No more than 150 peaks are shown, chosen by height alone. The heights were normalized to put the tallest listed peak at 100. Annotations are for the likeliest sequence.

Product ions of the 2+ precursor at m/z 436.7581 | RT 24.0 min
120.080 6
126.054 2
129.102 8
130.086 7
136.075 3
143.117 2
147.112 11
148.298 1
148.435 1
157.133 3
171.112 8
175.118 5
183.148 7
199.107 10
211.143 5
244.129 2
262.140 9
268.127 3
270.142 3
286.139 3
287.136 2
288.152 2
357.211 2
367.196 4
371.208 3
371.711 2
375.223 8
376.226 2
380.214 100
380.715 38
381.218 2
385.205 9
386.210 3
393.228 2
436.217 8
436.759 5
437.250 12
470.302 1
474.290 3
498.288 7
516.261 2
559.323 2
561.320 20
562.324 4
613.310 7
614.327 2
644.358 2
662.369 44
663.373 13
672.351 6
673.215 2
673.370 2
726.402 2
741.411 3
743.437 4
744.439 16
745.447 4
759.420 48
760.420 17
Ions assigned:
ion	m/z
y1-H2O	129.102
y1-NH3	130.086
y1	147.112
int. PT-CO	171.112
a2	183.148
int. PT	199.107
b2	211.143
y2-H2O	244.129
y2	262.140
int. PTS-H2O	268.127
int. TSV-H2O	270.142
int. PTS	286.139
int. TSV	288.152
y3-H2O	357.211
y7-H2O 2+	371.208
y7-H2O 2+ isotope	371.711
y3	375.223
y3 isotope	376.226
y7 2+	380.214
y7 2+ isotope	380.715
y7 2+ 2nd isotope	381.218
int. PTSV	385.205
int. PTSV isotope	386.210
prec 2+	436.759
y4	474.290
b5	498.288
y5	561.320
y5 isotope	562.324
y6-H2O	644.358
y6	662.369
y6 isotope	663.373
b7	726.402
y7-H2O	741.411
y7	759.420
y7 isotope	760.420
Candidate sequences:
* IPTSVIDK | confident, 99%
Modified residues: none; Theoretical neutral mass: 871.5015 Da; Precursor mass error: +0.2 ppm; Share of listed intensity explained: 81%; Bonds covered: 7 of 7; Protein's organism: Caenorhabditis elegans; Neutral mass: 871.502 Da; Order not shown by the fragments: none

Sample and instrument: The analysed material came from Caenorhabditis elegans. Experimental condition: material: embryos; treatment: heat stress (26 °C); extract: GFP-Trap immunoprecipitation. Protein digestion was performed with trypsin. Tandem mass spectra were obtained on Orbitrap Exploris 480 by means of HCD fragmentation.